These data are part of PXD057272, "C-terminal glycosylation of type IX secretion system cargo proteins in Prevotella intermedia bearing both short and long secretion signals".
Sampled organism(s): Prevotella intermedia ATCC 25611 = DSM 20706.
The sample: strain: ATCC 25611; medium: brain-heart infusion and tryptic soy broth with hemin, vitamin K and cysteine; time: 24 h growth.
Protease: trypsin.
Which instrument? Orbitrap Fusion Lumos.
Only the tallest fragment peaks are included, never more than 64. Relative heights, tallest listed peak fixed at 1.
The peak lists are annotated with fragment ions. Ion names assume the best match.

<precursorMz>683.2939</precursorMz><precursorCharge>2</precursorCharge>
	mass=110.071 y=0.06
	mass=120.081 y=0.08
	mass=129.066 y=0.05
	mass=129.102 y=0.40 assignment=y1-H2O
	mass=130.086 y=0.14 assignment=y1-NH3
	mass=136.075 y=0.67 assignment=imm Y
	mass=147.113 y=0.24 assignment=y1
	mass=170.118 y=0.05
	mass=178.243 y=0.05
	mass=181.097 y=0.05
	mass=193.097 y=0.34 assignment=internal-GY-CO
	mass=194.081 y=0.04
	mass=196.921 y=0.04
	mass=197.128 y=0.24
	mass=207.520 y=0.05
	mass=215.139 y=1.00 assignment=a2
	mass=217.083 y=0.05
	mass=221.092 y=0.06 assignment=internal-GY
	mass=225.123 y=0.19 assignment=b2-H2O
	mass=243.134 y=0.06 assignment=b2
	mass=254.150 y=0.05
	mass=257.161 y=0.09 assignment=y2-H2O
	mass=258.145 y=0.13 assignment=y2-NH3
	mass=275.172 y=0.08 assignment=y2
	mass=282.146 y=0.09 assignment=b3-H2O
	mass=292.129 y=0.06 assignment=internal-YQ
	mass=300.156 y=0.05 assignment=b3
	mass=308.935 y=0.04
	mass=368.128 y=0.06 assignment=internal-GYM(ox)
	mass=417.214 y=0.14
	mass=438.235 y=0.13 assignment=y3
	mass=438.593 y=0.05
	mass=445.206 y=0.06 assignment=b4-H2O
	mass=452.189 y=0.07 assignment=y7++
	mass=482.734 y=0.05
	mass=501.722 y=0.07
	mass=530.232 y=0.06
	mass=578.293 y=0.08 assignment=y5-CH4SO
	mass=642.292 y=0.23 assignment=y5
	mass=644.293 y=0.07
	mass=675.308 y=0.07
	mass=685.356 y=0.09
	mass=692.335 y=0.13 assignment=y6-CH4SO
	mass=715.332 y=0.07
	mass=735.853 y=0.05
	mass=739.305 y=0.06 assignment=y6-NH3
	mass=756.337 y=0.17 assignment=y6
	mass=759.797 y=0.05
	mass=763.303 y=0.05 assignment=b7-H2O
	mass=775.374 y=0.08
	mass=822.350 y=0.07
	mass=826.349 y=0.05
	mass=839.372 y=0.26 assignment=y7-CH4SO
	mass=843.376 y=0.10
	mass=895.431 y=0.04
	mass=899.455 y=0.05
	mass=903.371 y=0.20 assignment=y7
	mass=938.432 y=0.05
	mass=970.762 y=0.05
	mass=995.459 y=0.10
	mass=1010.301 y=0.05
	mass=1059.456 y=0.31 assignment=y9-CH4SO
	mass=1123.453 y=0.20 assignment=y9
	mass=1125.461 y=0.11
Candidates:
#1 EIGYM(ox)NGM(ox)YQK - 0.99
Mods: oxidation on M5 and oxidation on M8 | Elemental formula: C58H88N14O20S2 | Precursor error: -0.6 ppm | Matched intensity: 70% | Backbone bonds with an ion: 8 of 10 | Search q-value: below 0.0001